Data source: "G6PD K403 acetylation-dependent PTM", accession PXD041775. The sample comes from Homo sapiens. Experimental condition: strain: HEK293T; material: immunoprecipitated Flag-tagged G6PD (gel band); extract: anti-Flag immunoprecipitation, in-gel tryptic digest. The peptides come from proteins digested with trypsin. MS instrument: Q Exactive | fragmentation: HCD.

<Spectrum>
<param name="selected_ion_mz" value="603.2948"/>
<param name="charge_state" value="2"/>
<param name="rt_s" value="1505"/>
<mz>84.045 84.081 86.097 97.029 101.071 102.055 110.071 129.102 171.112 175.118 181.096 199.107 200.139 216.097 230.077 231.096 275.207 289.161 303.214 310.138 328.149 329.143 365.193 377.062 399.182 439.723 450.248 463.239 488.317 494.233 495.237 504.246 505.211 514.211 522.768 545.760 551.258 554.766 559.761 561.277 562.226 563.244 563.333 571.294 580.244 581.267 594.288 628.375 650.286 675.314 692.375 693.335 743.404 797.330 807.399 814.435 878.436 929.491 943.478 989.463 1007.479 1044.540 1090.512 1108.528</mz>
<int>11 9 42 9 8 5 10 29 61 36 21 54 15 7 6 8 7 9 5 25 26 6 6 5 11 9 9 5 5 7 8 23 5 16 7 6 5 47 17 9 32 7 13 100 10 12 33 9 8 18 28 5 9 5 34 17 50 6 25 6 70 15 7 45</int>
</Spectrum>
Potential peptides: {"PTEADELM[Oxidation]KR": 0.99}
Mods: oxidation on M8; Elemental formula: C49H84N14O19S; Monoisotopic mass: 1204.5758 Da; Precursor mass error: -0.6 ppm; Matched intensity: 75%; Bonds covered: 9 of 9; Species: Homo sapiens; Precursor neutral mass: 1204.575 Da; Specificity: one end was not made by the enzyme
Fragment annotation: 571.294: precursor-CH4SO²⁺; 1007.479: y(8); 171.112: a(2); 199.107: b(2); 878.436: y(7); 554.766: y(9)²⁺; 1108.528: y(9); 86.097: imm. L/I; 175.118: y(1); 807.399: y(6); 594.288: precursor-H2O²⁺; 692.375: y(5); 328.149: b(3); 310.138: b(3)-H2O; 943.478: y(8)-CH4SO; 504.246: y(8)²⁺; 181.096: b(2)-H2O; 814.435: y(7)-CH4SO; 514.211: b(5); 563.333: y(4); 84.045: imm. E-H2O; 399.182: b(4); 84.081: imm. K-NH3; 439.723: y(7)²⁺; 628.375: y(5)-CH4SO; 743.404: y(6)-CH4SO; 450.248: y(3); 231.096: internal-TE; 495.237: y(8)-H2O²⁺; 522.768: y(9)-CH4SO²⁺; 1090.512: y(9)-H2O; 989.463: y(8)-H2O; 545.760: y(9)-H2O²⁺; 102.055: imm. E; 303.214: y(2)